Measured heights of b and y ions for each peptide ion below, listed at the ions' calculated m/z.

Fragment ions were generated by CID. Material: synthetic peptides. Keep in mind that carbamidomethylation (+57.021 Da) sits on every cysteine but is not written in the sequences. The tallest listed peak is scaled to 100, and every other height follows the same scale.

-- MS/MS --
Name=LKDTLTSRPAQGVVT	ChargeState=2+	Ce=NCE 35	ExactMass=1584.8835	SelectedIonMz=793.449
"mass","Abundance (%)","Ion"
"357.213","2","b3"
"458.261","1","b4"
"571.345","4","b5"
"606.341","5","b11++"
"634.852","4","b12++"
"671.372","10","y7"
"672.393","5","b6"
"684.386","72","b13++"
"733.920","100","b14++"
"736.907","3","y14++"
"759.425","2","b7"
"827.473","3","y8"
"914.505","8","y9"
"915.526","20","b8"
"1015.553","14","y10"
"1083.616","4","b10"
"1128.637","3","y11"
"1211.674","4","b11"
"1229.685","4","y12"
"1344.712","8","y13"
"1367.764","3","b13"

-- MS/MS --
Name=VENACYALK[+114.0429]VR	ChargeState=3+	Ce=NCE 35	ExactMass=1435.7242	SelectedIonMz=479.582
"mass","Abundance (%)","Ion"
"175.119","5","y1"
"229.118","16","b2"
"258.666","2","y3++"
"274.187","16","y2"
"315.208","9","y4++"
"343.161","2","b3"
"350.727","5","y5++"
"414.198","2","b4"
"432.259","6","y6++"
"512.274","7","y7++"
"516.325","28","y3"
"547.792","11","y8++"
"574.229","9","b5"
"582.279","3","b9++"
"604.814","100","y9++"
"629.409","25","y4"
"631.814","2","b10++"
"669.335","20","y10++"
"700.446","10","y5"
"737.292","9","b6"
"808.329","8","b7"
"863.510","3","y6"
"921.413","1","b8"
"1023.540","1","y7"

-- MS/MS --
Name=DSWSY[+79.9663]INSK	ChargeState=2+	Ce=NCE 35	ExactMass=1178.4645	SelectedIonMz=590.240
"mass","Abundance (%)","Ion"
"203.066","2","b2"
"234.145","3","y2"
"348.188","5","y3"
"352.654","4","y5++"
"389.146","8","b3"
"461.272","15","y4"
"476.178","8","b4"
"489.210","100","y7++"
"532.726","5","y8++"
"704.302","24","y5"
"719.207","2","b5"
"791.333","63","y6"
"832.291","2","b6"
"946.334","1","b7"
"977.413","6","y7"
"1033.366","2","b8"

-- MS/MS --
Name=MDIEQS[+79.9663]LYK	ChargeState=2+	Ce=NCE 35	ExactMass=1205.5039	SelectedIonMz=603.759
"mass","Abundance (%)","Ion"
"247.075","64","b2"
"295.633","3","y4++"
"310.176","17","y2"
"359.662","18","y5++"
"360.159","42","b3"
"423.260","14","y3"
"424.184","3","y6++"
"480.726","73","y7++"
"489.201","39","b4"
"538.239","12","y8++"
"590.259","43","y4"
"617.260","9","b5"
"718.317","42","y5"
"784.258","6","b6"
"847.360","38","y6"
"897.342","4","b7"
"960.444","100","y7"
"1060.406","13","b8"
"1075.471","40","y8"

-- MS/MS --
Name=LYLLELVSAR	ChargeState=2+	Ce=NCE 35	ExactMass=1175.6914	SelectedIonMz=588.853
"mass","Abundance (%)","Ion"
"175.119","3","y1"
"246.156","17","y2"
"277.155","50","b2"
"333.188","80","y3"
"390.239","50","b3"
"432.257","57","y4"
"450.779","10","y8++"
"503.323","25","b4"
"532.311","5","y9++"
"545.341","47","y5"
"632.365","24","b5"
"674.383","87","y6"
"745.449","39","b6"
"787.467","73","y7"
"844.518","57","b7"
"900.551","100","y8"
"931.550","15","b8"
"1002.587","3","b9"
"1063.615","3","y9"